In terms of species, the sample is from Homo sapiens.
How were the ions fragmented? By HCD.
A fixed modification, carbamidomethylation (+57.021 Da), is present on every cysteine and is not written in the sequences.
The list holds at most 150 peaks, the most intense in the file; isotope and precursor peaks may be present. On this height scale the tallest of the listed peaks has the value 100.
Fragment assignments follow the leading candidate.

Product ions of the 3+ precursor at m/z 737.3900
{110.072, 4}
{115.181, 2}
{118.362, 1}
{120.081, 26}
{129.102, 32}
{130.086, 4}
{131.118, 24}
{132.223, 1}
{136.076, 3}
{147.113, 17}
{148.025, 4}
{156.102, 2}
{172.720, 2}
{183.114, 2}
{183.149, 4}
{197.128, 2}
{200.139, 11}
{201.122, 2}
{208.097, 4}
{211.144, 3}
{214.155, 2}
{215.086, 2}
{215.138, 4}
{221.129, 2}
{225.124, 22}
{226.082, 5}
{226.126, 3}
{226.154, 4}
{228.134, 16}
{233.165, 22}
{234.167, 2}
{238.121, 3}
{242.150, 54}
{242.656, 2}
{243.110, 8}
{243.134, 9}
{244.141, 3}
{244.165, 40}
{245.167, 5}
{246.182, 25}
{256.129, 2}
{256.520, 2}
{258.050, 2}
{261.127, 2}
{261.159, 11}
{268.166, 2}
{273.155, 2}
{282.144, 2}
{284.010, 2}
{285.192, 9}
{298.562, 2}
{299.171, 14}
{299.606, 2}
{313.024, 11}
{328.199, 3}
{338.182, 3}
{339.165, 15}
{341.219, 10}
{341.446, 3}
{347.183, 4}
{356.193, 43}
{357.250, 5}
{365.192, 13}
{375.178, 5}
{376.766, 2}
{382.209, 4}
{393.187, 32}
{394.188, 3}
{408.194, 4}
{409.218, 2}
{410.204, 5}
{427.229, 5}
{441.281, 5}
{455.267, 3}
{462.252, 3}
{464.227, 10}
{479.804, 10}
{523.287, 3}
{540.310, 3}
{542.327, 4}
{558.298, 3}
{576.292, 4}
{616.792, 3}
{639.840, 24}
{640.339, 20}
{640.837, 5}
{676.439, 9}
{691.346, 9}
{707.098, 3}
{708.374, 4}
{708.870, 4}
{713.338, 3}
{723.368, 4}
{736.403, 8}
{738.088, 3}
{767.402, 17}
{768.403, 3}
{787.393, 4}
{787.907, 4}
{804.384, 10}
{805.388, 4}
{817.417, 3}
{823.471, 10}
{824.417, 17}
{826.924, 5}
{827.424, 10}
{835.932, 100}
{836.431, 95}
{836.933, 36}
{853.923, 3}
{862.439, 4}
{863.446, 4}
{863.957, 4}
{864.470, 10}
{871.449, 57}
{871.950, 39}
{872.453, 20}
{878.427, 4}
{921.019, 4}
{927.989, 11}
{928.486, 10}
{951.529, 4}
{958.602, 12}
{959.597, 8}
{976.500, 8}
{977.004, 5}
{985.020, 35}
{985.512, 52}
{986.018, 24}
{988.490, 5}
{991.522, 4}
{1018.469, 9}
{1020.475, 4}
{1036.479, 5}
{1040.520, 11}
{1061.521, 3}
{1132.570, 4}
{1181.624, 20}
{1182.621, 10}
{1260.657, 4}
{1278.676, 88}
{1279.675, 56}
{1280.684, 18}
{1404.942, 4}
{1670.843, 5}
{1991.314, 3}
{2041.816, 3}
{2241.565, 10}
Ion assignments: 147.113 = y1, 246.182 = y2, 462.252 = y4, 576.292 = y5, 723.368 = y6, 824.417 = y7, 1181.624 = y10, 1278.676 = y11, 639.840 = y11(2+), 708.374 = y12(2+), 1670.843 = y15, 835.932 = y15(2+), 871.449 = y16(2+), 927.989 = y17(2+), 985.020 = y18(2+), 242.150 = b2, 356.193 = b3, 540.310 = b5, 129.102 = y1-H2O, 130.086 = y1-NH3, 1260.657 = y11-H2O, 826.924 = y15-H2O(2+), 827.424 = y15-NH3(2+), 862.439 = y16-H2O(2+), 976.500 = y18-NH3(2+), 1040.520 = y19-NH3(2+), 225.124 = b2-NH3, 338.182 = b3-H2O, 339.165 = b3-NH3, 523.287 = b5-NH3, 214.155 = a2, 328.199 = a3, 197.128 = internal-IT-H2O, 200.139 = internal-NL-CO, 215.138 = internal-IT, 228.134 = internal-NL, 233.165 = internal-FI-CO, 238.121 = internal-PGT-H2O, 243.110 = internal-QN, 256.129 = internal-PGT, 261.159 = internal-FI, 299.171 = internal-NLA, 393.187 = internal-PGTH, 427.229 = internal-QNLA, 455.267 = internal-PPFI, 110.072 = immonium H, 120.081 = immonium F, 226.126 = b2-NH3 isotope, 234.167 = internal-FI-CO isotope, 394.188 = internal-PGTH isotope, 640.339 = y11(2+) isotope, 640.837 = y11(2+) 2nd isotope, 708.870 = y12(2+) isotope, 836.431 = y15(2+) isotope, 836.933 = y15(2+) 2nd isotope, 871.950 = y16(2+) isotope, 872.453 = y16(2+) 2nd isotope, 928.486 = y17(2+) isotope, 977.004 = y18-NH3(2+) isotope, 1182.621 = y10 isotope, 1279.675 = y11 isotope, 1280.684 = y11 2nd isotope
Best hit: LQNLAPGTHPPFITFNSEVK - high
Mods: none
Elemental formula: C102H156N26O29
Theoretical neutral mass: 2209.1532 Da
Precursor mass error: -2.3 ppm
Bonds covered: 13 of 19
From protein: Chloride intracellular channel protein 4 (CLIC4, Q9Y696)